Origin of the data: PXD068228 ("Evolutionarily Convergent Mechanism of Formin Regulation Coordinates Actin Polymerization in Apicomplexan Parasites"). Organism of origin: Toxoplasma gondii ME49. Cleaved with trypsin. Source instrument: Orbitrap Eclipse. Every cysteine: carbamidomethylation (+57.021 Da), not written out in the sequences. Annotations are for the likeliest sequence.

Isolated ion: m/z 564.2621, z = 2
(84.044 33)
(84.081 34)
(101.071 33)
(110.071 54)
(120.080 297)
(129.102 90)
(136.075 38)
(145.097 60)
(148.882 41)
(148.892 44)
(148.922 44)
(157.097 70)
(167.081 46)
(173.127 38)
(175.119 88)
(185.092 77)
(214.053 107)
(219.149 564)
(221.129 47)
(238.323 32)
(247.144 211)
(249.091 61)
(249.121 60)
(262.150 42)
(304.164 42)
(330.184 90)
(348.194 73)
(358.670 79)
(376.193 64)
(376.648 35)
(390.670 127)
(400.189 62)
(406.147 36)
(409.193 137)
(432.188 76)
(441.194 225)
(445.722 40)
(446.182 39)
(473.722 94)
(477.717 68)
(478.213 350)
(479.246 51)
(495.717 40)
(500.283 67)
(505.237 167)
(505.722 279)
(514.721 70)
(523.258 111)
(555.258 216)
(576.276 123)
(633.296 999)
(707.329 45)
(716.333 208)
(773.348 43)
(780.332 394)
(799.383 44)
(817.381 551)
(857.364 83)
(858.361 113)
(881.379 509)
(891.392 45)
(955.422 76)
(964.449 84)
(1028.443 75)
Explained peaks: 175.119 (y1), 262.150 (y2), 376.193 (y3), 505.237 (y4), 576.276 (y5), 633.296 (y6), 780.332 (y7), 390.670 (y7++), 881.379 (y8), 441.194 (y8++), 1028.443 (y9), 514.721 (y9++), 247.144 (b2), 348.194 (b3), 716.333 (y7-CH4SO), 358.670 (y7-CH4SO++), 817.381 (y8-CH4SO), 409.193 (y8-CH4SO++), 432.188 (y8-H2O++), 964.449 (y9-CH4SO), 505.722 (y9-H2O++), 330.184 (b3-H2O), 219.149 (a2), 555.258 (parent-H2O++), 221.129 (int(FT-CO)), 249.091 (int(TM[+15.9949])), 249.121 (int(FT)), 84.044 (E-H2O immonium), 120.080 (F immonium)
Rank 1: VFTM[+15.9949]GAENSR
Assignment confidence: 99%
Modifications: oxidation on M4 | Elemental formula: C46H74N14O17S | Calculated monoisotopic mass: 1126.5077 Da | Error: +1.7 ppm | Intensity explained: 72% | Bonds covered: 9 of 9 | Neutral mass: 1126.510 Da | Residues whose order the peaks leave open: none